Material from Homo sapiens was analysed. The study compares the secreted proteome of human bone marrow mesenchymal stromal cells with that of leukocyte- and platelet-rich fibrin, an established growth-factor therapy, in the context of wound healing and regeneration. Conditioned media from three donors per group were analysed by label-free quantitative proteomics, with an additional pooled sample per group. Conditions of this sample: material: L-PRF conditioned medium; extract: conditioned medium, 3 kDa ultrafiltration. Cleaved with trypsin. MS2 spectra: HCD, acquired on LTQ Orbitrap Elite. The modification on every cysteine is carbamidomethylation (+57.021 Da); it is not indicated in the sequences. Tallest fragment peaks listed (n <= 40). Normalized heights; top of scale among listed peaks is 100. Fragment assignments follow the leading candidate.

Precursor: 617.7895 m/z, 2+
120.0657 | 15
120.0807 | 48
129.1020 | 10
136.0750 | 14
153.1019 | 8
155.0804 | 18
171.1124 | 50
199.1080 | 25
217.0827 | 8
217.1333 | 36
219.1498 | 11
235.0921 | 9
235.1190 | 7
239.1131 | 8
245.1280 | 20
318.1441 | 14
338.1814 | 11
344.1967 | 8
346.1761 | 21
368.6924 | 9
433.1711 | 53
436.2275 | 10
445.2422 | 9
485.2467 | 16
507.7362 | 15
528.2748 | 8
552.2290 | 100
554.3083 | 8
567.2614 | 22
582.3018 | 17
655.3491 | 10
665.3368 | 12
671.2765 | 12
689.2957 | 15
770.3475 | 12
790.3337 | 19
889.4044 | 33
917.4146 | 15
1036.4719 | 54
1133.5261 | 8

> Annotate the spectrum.
120.0657 [y1] | 120.0807 [F immonium] | 136.0750 [Y immonium] | 155.0804 [internal PG] | 171.1124 [a2] | 199.1080 [b2] | 217.0827 [y2-H2O] | 217.1333 [internal PF-CO] | 235.0921 [y2] | 235.1190 [internal HP] | 239.1131 [internal TH] | 245.1280 [internal PF] | 318.1441 [internal PGY] | 338.1814 [internal VTH] | 344.1967 [internal PFV] | 346.1761 [b3] | 433.1711 [internal PGYD] | 445.2422 [b4] | 485.2467 [internal FVTH] | 528.2748 [b5-H2O] | 552.2290 [y5] | 567.2614 [y10^2+] | 582.3018 [internal PFVTH] | 665.3368 [b6-H2O] | 671.2765 [y6-H2O] | 689.2957 [y6] | 790.3337 [y7] | 889.4044 [y8] | 1036.4719 [y9] | 1133.5261 [y10]

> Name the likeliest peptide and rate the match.
TPFVTHPGYDT
Match probability: 99%
Also possible: nothing close

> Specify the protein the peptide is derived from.
Fibronectin (FN1, P02751), residues 2111 to 2121.

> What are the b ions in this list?
b2, b3 and b4.